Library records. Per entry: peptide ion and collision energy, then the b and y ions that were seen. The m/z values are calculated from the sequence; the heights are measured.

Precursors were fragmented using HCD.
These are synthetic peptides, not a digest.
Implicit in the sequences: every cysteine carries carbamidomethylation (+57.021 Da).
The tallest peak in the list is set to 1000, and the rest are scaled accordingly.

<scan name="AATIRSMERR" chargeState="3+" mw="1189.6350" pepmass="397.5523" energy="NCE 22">
<mass>143.081 166.114 175.119 474.264 508.769 524.788 560.306 860.429</mass>
<ab>204 241 201 279 193 1000 443 134</ab>
<annotation>"b2" "y2^2" "y1" "y7^2" "b9^2" "y8^2" "y9^2" "b8"</annotation>
</scan>

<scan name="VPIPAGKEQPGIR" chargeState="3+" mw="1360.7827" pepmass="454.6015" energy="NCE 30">
<mass>175.119 197.128 221.642 310.213 442.277 442.751 478.270 526.796 570.336 583.338 631.864 699.378 827.473 884.495 955.532 1052.585</mass>
<ab>60 164 8 22 87 70 129 1000 41 86 30 77 16 66 35 39</ab>
<annotation>"y1" "b2" "y4^2" "b3" "y4" "y8^2" "y9^2" "y10^2" "y5" "y11^2" "y12^2" "y6" "y7" "y8" "y9" "y10"</annotation>
</scan>

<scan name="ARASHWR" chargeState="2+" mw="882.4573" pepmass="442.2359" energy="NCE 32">
<mass>175.119 228.146 262.140 328.667 355.180 361.198 386.215 406.717 498.257 523.274 585.289 656.326 709.353</mass>
<ab>1000 139 49 57 188 215 39 38 112 877 322 896 237</ab>
<annotation>"y1" "b2" "b5^2" "y5^2" "b6^2" "y2" "b4" "y6^2" "y3" "b5" "y4" "y5" "b6"</annotation>
</scan>

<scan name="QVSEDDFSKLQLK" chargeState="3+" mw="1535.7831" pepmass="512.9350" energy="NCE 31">
<mass>147.113 228.134 260.197 315.221 358.737 388.255 432.271 489.785 501.340 547.298 575.275 611.819 629.434 655.335 674.263 695.846 704.870 716.466 863.535 978.562 1093.589 1149.542 1222.631</mass>
<ab>167 56 107 20 68 60 239 217 182 507 14 227 111 1000 8 22 49 223 70 37 69 4 5</ab>
<annotation>"y1" "b2" "y2" "y5^2" "y6^2" "y3" "y7^2" "y8^2" "y4" "y9^2" "b10^2" "y10^2" "y5" "y11^2" "b6" "b12^2" "y12^2" "y6" "y7" "y8" "y9" "b10" "y10"</annotation>
</scan>